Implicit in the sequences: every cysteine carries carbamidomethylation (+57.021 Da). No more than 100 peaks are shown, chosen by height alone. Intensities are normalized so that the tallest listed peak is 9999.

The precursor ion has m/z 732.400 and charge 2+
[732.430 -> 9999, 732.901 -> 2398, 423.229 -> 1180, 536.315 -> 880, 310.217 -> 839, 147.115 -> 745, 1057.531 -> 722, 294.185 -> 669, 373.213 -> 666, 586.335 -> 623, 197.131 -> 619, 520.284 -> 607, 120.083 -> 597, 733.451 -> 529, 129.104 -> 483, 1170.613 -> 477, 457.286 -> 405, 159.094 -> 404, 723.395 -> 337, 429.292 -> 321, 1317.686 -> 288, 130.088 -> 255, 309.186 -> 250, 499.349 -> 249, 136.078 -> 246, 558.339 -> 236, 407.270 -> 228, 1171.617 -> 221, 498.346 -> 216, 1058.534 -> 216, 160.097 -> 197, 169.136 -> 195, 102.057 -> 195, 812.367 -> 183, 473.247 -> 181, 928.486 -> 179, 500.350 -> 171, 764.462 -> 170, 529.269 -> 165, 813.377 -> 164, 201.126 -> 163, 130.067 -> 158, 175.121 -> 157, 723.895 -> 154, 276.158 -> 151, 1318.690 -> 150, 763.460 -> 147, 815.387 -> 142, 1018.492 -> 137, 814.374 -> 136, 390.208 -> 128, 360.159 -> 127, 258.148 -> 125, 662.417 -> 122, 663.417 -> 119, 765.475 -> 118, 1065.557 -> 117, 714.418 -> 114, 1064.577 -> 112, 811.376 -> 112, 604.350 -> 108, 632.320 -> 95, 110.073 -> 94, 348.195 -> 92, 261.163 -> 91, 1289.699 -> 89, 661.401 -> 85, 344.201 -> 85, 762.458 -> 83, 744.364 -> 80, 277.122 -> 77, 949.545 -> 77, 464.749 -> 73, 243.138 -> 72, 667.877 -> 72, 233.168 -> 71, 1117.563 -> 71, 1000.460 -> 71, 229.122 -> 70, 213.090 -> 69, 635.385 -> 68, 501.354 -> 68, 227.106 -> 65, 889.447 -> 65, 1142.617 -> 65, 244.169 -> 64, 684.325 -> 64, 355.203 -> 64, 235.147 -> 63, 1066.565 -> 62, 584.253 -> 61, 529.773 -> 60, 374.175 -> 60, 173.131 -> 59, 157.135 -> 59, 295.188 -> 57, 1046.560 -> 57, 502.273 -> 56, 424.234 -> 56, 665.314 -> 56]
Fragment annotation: 147.115 is y1+ +K | 294.185 is y2+ +F | 407.270 is y3+ +L | 536.315 is y4+ +E | 667.877 is y11++ | 229.122 is b2+ +EV | 744.364 is b6+ | 928.486 is b8+ +AL | 464.749 is b8++ | 1057.531 is b9+ +E | 529.269 is b9++ | 1170.613 is b10+ +L | 1317.686 is b11+ +F | 129.104 is y1-H2O+ | 130.088 is y1-NH3+ | 102.057 is a1+ | 201.126 is a2+ | 1142.617 is a10+ | 1289.699 is a11+ | 723.395 is p-H2O++ | 390.208 is int. ELF | 120.083 is imm. F | 295.188 is y2+ isotope | 529.773 is b9++ isotope | 723.895 is p-H2O++ isotope | 1058.534 is b9+ isotope | 1171.617 is b10+ isotope | 1318.690 is b11+ isotope
Putative IDs:
  EVTREEALELFK, probability 99%
PTMs: none
Intensity explained: 24%
Cleavages seen: 7 of 11
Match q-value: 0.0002
Protein: Threonine--tRNA ligase (thrS, A0AAW9KAG6)
Protein positions: 140-151
Neutral mass: 1462.785 Da
Stretches of unproven order: T3-E6, A7-L8

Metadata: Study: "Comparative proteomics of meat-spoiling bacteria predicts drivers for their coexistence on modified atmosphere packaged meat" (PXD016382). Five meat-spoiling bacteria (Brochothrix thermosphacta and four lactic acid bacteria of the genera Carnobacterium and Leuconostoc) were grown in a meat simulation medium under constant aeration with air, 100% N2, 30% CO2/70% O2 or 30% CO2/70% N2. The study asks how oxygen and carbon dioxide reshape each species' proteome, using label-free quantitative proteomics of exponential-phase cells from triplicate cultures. Sample conditions: material: bacterial cells; medium: meat simulation medium; time: exponential growth phase. The proteins underwent trypsin digestion. Mass spectrometer: Q Exactive HF-X. Fragmentation method: HCD.